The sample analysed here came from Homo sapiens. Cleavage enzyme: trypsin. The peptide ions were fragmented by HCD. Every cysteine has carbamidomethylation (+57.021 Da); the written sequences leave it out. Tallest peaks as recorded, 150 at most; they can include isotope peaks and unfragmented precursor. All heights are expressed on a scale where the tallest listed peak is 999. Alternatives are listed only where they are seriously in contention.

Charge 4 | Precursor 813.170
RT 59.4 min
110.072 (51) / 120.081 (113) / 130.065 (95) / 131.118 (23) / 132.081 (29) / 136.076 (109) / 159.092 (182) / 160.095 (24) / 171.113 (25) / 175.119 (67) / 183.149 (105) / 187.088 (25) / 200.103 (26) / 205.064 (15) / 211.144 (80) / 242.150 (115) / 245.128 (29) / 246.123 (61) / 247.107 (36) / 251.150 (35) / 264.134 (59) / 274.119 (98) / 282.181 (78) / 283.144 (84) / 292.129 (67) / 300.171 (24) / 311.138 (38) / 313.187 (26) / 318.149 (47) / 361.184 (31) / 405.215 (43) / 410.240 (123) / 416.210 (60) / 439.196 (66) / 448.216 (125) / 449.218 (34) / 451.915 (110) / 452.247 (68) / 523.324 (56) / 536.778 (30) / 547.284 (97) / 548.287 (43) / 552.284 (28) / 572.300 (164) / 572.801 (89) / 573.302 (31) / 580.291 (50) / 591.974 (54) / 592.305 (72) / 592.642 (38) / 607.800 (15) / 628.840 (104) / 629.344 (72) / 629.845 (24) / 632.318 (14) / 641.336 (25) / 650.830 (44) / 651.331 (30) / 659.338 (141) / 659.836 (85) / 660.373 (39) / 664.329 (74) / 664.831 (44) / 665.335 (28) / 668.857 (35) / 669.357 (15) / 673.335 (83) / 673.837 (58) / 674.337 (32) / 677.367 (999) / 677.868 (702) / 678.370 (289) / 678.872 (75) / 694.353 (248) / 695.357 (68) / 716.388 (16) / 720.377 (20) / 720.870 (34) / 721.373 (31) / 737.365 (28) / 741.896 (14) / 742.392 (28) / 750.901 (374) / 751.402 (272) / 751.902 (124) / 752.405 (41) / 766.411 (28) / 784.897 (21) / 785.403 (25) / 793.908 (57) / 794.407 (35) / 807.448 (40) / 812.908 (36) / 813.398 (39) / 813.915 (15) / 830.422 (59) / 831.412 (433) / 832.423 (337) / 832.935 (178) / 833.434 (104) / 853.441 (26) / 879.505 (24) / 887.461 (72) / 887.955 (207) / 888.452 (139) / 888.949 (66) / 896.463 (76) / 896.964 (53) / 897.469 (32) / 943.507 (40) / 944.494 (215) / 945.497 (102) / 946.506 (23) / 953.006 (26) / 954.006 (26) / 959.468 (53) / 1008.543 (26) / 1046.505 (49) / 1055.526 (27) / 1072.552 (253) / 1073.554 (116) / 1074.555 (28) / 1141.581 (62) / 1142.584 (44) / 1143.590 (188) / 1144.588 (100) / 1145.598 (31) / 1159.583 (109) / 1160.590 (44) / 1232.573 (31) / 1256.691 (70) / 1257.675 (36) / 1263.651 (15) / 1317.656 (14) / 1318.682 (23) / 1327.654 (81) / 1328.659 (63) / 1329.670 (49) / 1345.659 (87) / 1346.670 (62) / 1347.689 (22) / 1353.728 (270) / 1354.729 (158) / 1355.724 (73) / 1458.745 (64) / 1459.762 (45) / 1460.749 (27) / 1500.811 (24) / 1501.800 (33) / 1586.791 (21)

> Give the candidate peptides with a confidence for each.
IGM[Oxidation]YVLHLESWLQYFPLAQIHFVSGER (prob. 99%)

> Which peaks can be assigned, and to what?
175.119 → y1
361.184 → y3
448.216 → y4
547.284 → y5
694.353 → y6
831.412 → y7
416.210 → y7 2+
944.494 → y8
1143.590 → y10
572.300 → y10 2+
628.840 → y11 2+
1353.728 → y12
677.367 → y12 2+
451.915 → y12 3+
750.901 → y13 2+
896.463 → y15 2+
953.006 → y16 2+
171.113 → b2
318.149 → b3
830.422 → b7
943.507 → b8
1072.552 → b9
536.778 → b9 2+
1159.583 → b10
1345.659 → b11
673.335 → b11 2+
1458.745 → b12
793.908 → b13 2+
1055.526 → y9-NH3
668.857 → y12-NH3 2+
741.896 → y13-H2O 2+
742.392 → y13-NH3 2+
887.461 → y15-H2O 2+
887.955 → y15-NH3 2+
879.505 → b8-CH4SO
1141.581 → b10-H2O
1327.654 → b11-H2O
664.329 → b11-H2O 2+
720.870 → b12-H2O 2+
784.897 → b13-H2O 2+
183.149 → internal-PL-CO
200.103 → internal-AQ
205.064 → internal-GM[Oxidation]
211.144 → internal-PL
242.150 → internal-LQ
245.128 → internal-FP
246.123 → internal-SW-CO
251.150 → internal-LH
264.134 → internal-QY-CO
274.119 → internal-SW
282.181 → internal-PLA
283.144 → internal-YF-CO
292.129 → internal-QY
300.171 → internal-WL
311.138 → internal-YF
313.187 → internal-LAQ
405.215 → internal-LQY
410.240 → internal-PLAQ
439.196 → internal-QYF
523.324 → internal-PLAQI
552.284 → internal-LQYF
110.072 → immonium H
120.081 → immonium F
136.076 → immonium Y
159.092 → immonium W
160.095 → immonium W 13C
449.218 → y4 13C
452.247 → y12 3+ 13C
548.287 → y5 13C
572.801 → y10 2+ 13C
573.302 → y10 2+ 13C2
629.344 → y11 2+ 13C
629.845 → y11 2+ 13C2
664.831 → b11-H2O 2+ 13C
665.335 → b11-H2O 2+ 13C2
669.357 → y12-NH3 2+ 13C
673.837 → b11 2+ 13C
674.337 → b11 2+ 13C2
677.868 → y12 2+ 13C
678.370 → y12 2+ 13C2
678.872 → y12 2+ 13C3
695.357 → y6 13C
721.373 → b12-H2O 2+ 13C
751.402 → y13 2+ 13C
751.902 → y13 2+ 13C2
752.405 → y13 2+ 13C3
785.403 → b13-H2O 2+ 13C
794.407 → b13 2+ 13C
888.452 → y15-NH3 2+ 13C
888.949 → y15-NH3 2+ 13C2
896.964 → y15 2+ 13C
897.469 → y15 2+ 13C2
945.497 → y8 13C
946.506 → y8 13C2
1073.554 → b9 13C
1074.555 → b9 13C2
1142.584 → b10-H2O 13C
1144.588 → y10 13C
1145.598 → y10 13C2
1160.590 → b10 13C
1328.659 → b11-H2O 13C
1329.670 → b11-H2O 13C2
1346.670 → b11 13C
1354.729 → y12 13C
1355.724 → y12 13C2

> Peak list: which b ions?
b2, b3, b7, b8, b9, b10, b11, b12 and b13.

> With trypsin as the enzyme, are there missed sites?
The peptide contains none.